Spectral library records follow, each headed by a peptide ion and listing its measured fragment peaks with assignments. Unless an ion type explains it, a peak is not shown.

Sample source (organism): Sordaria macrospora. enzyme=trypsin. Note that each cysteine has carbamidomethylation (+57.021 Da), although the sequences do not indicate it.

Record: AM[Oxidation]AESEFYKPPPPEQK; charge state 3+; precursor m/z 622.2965
[792.424:100] y7
[129.102:41] y1-H2O
[598.320:32] y5
[695.370:31] y6
[219.079:23] b2
[823.905:20] y14²⁺
[396.715:18] y7²⁺
[920.517:12] y8
[1083.582:9] y9
[155.081:9] b2-CH4SO
[501.268:8] y4
[292.165:8] internal-YK
[136.075:8] imm Y
[518.262:8] internal-PPPPE
[364.149:7] internal-SEF
[718.302:7] b7-CH4SO
[258.144:7] y2-NH3
[723.863:6] y12²⁺
[774.418:6] y7-H2O
[290.116:6] b3
[1230.644:6] y10
[348.191:5] y6²⁺
[788.387:5] y13²⁺
[147.113:5] y1
[257.161:5] y2-H2O
[275.169:5] y2
[201.087:5] internal-AE
[217.081:4] internal-ES
[130.086:4] y1-NH3
[417.158:4] internal-AESE
P(correct): 0.99

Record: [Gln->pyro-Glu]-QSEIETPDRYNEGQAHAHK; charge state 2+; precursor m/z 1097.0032
[1088.502:100] parent-NH3²⁺
[1909.827:82] b17
[1838.781:70] b16
[284.171:58] y2
[266.162:35] y2-H2O
[1445.618:34] b12
[355.208:31] y3
[1881.824:30] a17
[209.104:27] internal-AH
[492.265:23] y4
[748.388:22] y7
[1701.702:19] b15
[563.305:17] y5
[441.200:13] b4
[1630.674:10] b14
[877.420:9] y8
[181.108:7] internal-AH-CO
[919.912:6] b16²⁺
[955.417:6] b17²⁺
[655.823:6] y11²⁺
[812.386:6] y14²⁺
P(correct): 0.99

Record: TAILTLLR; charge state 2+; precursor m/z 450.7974
[86.097:100] imm L/I
[615.421:54] y5
[502.336:42] y4
[173.092:39] b2
[145.097:35] a2
[728.503:31] y6
[199.180:11] internal-IL-CO
[286.176:9] b3
[175.119:9] y1
[74.061:6] a1
[401.286:5] y3
[227.176:4] internal-IL
[597.411:4] y5-H2O
[157.134:3] internal-AI-CO
[271.178:3] y2-NH3
[355.751:3] y6-H2O²⁺
[288.204:2] y2
[215.140:2] internal-LT
[185.128:2] internal-AI
[799.542:1] y7
P(correct): 0.99

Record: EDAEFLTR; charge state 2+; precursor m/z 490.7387
[120.081:100] imm F
[536.319:76] y4
[389.250:73] y3
[102.055:37] a1
[175.119:35] y1
[276.166:32] y2
[86.097:27] imm L/I
[736.400:22] y6
[84.045:22] imm E-H2O
[665.362:22] y5
[201.087:20] internal-AE
[647.351:14] y5-H2O
[427.144:12] b4-H2O
[227.066:11] b2-H2O
[245.076:11] b2
[298.102:9] b3-H2O
[851.421:8] y7
[217.081:7] a2
[173.092:6] internal-AE-CO
P(correct): 0.99